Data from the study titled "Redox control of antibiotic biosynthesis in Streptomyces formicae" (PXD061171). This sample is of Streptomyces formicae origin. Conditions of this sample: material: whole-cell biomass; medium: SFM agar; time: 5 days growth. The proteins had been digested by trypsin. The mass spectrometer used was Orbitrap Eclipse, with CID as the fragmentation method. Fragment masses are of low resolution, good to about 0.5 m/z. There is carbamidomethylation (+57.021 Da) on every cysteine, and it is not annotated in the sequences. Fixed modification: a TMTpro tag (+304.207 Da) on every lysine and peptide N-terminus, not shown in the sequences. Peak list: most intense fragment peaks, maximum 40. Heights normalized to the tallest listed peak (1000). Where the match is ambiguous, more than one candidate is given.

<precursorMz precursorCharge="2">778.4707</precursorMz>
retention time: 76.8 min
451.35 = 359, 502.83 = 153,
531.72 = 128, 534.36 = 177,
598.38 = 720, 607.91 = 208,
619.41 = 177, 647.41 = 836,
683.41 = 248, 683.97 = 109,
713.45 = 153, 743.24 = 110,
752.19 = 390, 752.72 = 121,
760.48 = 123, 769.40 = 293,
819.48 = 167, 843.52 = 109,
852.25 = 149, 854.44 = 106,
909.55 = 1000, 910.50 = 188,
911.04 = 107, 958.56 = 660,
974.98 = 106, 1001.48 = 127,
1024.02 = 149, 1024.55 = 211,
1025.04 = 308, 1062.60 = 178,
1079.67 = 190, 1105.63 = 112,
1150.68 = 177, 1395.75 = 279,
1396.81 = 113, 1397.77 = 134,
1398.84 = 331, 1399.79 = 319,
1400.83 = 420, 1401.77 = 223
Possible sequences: {"TAGLPVDFK": 0.99}
Modifications: only the fixed ones
Elemental formula: C60[13C]14H120N12[15N]4O19
Backbone bonds with an ion: 7 of 8
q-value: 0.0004
From protein: histidine kinase (KY5_4470, A0A291QD32)
Residues: 289-297
Protein's organism: Streptomyces formicae
Residues whose order the peaks leave open: P5-V6
Annotation:
  451.35 y1
  598.38 y2
  713.45 y3
  909.55 y5
  1079.67 y7
  1150.68 y8
  534.36 b3
  647.41 b4
  843.52 b6
  958.56 b7
  1105.63 b8
  502.83 y6-H2O++
  1062.60 y7-NH3
  619.41 a4
  769.40 precursor-H2O++
  910.50 y5 isotope